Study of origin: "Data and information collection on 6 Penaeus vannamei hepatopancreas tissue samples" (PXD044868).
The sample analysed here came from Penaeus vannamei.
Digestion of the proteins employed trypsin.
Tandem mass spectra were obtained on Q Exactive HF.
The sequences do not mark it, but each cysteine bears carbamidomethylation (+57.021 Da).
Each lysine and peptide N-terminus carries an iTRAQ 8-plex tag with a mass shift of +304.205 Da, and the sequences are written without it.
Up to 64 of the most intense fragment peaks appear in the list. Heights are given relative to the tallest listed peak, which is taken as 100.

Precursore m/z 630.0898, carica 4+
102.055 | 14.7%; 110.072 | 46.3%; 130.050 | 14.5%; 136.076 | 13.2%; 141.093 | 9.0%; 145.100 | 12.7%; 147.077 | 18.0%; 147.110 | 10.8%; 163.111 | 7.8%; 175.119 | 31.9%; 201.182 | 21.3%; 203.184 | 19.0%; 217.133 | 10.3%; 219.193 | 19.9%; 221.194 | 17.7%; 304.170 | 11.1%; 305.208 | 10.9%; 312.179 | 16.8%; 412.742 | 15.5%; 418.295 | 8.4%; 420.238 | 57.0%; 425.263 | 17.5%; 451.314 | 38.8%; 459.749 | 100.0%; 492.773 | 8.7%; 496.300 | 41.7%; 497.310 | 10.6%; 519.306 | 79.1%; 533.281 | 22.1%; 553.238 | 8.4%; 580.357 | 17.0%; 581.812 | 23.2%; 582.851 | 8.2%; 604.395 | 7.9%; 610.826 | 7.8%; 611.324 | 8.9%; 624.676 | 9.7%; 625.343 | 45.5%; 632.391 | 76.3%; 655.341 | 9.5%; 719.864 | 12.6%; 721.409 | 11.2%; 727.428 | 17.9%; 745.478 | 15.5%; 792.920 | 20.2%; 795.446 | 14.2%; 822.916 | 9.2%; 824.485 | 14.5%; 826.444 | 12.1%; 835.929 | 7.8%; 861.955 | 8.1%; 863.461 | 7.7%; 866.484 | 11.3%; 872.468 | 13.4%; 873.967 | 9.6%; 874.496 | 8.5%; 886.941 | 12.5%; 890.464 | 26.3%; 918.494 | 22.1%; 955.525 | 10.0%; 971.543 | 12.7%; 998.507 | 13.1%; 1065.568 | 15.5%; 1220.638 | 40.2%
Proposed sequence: DVLIEGTQHPAGEAGLEAIHR (almost certain, 99%)
Modified residues: only the fixed ones; Chemical formula: C102[13C]7H177N32[15N]O35; Bond coverage: 13 of 20; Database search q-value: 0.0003; Protein match: I-connectin (C7M84_016128, A0A423SNX9); Precursor neutral mass: 2516.330 Da
Assignments:
| m/z | ion |
|---|---|
| 175.119 | y(1) |
| 312.179 | y(2) |
| 425.263 | y(3) |
| 496.300 | y(4) |
| 625.343 | y(5) |
| 795.446 | y(7) |
| 866.484 | y(8) |
| 1220.638 | y(12) |
| 610.826 | y(12)^2 |
| 886.941 | y(17)^2 |
| 420.238 | b(1) |
| 519.306 | b(2) |
| 632.391 | b(3) |
| 745.478 | b(4) |
| 826.444 | b(13)^2 |
| 861.955 | b(14)^2 |
| 890.464 | b(15)^2 |
| 304.170 | y(5)-H2O^2 |
| 721.409 | y(6)-NH3 |
| 604.395 | a(3) |
| 102.055 | E immonium |
| 110.072 | H immonium |
| 611.324 | y(12)^2 M+1 |
Another precursor seems to contribute: NRVEDFPFEK (3+, m/z 630.34): y(3) 727.428, y(4) 824.485, b(5) 918.494, b(6) 1065.568